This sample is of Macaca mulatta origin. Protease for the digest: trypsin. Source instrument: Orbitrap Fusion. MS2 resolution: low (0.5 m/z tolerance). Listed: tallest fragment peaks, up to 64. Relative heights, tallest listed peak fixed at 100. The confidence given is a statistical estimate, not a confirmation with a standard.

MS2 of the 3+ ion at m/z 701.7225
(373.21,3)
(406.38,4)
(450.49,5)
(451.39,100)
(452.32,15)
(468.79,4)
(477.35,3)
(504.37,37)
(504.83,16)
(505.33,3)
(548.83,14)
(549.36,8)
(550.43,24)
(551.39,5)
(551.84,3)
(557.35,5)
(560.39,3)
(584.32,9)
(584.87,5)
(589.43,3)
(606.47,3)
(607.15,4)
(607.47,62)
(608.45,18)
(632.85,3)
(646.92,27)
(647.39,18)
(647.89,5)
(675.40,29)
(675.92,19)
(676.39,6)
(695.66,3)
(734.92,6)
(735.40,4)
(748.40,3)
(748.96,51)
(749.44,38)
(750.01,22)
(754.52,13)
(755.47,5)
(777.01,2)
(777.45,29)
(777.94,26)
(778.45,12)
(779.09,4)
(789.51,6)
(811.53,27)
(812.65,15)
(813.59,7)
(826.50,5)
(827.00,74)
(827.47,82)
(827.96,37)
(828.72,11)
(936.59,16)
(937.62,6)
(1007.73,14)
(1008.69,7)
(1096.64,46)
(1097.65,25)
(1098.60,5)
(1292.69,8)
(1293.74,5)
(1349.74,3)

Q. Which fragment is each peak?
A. [(406.38, "y5++"), (451.39, "y1"), (452.32, "y1 iso1"), (504.37, "y7++"), (548.83, "b7++"), (550.43, "y2"), (551.39, "y2 iso1"), (560.39, "b3"), (584.32, "y8++"), (589.43, "y3-H2O"), (607.47, "y3"), (608.45, "y3 iso1"), (646.92, "b9++"), (675.40, "b10++"), (748.96, "b11++"), (754.52, "y4"), (755.47, "y4 iso1"), (777.45, "b12++"), (789.51, "b5"), (811.53, "y5"), (812.65, "y5 iso1"), (827.00, "b13++"), (936.59, "b6"), (937.62, "b6 iso1"), (1007.73, "y7"), (1008.69, "y7 iso1"), (1096.64, "b7"), (1097.65, "b7 iso1"), (1292.69, "b9"), (1293.74, "b9 iso1"), (1349.74, "b10")]

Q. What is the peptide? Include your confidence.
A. [TMTpro]-VGVNDFC[Carbamidomethyl]PVGFGVK[TMTpro]
Estimated confidence: 99%
Other possibilities: none in contention

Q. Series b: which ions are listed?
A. b3, b5, b6, b7, b9, b10, b11, b12 and b13.

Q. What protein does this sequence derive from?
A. Biglycan (BGN, F7ESZ3), residues 453 to 466 (shared; other genes: 1).